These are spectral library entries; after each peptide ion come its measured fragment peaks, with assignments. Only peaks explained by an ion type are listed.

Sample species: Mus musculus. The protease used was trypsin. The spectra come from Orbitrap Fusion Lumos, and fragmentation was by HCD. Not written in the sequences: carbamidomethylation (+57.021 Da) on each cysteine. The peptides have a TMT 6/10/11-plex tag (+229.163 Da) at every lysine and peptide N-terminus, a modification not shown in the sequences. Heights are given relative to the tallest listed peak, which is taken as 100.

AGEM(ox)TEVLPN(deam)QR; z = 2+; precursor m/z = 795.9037
175.119; 8 [y1]
230.170; 11 [cleaved tag]
273.213; 4 [a1]
285.167; 5 [y2-H2O]
286.151; 10 [y2-NH3]
301.208; 6 [b1]
303.178; 100 [y2]
358.229; 3 [b2]
400.195; 2 [y3-H2O]
418.205; 3 [y3]
459.277; 9 [a3]
487.272; 10 [b3]
498.231; 5 [y4-NH3]
515.258; 4 [y4]
570.309; 3 [b4-CH4SO]
671.357; 3 [b5-CH4SO]
763.905; 30 [precursor-CH4SO 2+]
800.399; 24 [b6-CH4SO]
856.452; 5 [y7]
864.398; 5 [b6]
899.467; 26 [b7-CH4SO]
963.466; 6 [b7]
1012.551; 21 [b8-CH4SO]
1076.550; 4 [b8]
1224.632; 29 [b10-CH4SO]
1226.600; 2 [y11-CH4SO]
1288.630; 3 [b10]
Reliability: 99%